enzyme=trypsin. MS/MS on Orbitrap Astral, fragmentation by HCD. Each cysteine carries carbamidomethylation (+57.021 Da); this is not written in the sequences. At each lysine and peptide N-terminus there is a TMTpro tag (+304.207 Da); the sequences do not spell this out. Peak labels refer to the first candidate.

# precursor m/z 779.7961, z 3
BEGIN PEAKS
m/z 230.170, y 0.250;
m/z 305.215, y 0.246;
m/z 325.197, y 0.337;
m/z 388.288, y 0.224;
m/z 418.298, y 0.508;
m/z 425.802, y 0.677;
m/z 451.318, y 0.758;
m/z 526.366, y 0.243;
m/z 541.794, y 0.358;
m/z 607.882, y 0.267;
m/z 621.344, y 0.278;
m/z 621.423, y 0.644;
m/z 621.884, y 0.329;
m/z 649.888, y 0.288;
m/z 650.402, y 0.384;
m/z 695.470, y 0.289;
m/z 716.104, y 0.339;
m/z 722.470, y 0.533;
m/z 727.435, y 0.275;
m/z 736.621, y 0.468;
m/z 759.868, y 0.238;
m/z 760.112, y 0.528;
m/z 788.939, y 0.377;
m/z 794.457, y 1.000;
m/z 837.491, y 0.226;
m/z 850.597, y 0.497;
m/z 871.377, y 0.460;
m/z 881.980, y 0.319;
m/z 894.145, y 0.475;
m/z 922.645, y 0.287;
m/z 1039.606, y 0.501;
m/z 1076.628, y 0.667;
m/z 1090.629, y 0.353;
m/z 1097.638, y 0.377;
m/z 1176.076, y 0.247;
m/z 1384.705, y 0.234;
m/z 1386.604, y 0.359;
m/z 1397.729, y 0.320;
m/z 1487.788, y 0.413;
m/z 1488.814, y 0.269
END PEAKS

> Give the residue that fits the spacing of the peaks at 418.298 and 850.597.
The residue mass of lysine (K) with a TMTpro tag is 432.302, which matches the gap of 432.299.

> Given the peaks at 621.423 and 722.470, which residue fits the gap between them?
The gap is 101.047, which matches threonine (T), residue mass 101.048.

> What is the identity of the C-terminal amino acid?
K = lysine.

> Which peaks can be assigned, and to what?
{"y1": 451.318, "y3": 621.423, "y4": 722.470, "y7": 1039.606, "y11": 1487.788, "b1": 418.298, "b2": 850.597, "b2^2+": 425.802, "b6^2+": 649.888, "y9-H2O^2+": 621.344, "cleaved tag": 305.215}

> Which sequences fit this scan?
LKPMYGPGYTGLK
Match confidence: 99%

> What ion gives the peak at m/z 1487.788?
Peak at m/z 1487.788, assigned y11: the last 11 residues (PMYGPGYTGLK), charge 1+.

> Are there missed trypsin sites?
None.

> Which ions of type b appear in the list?
b1, b2 and b6.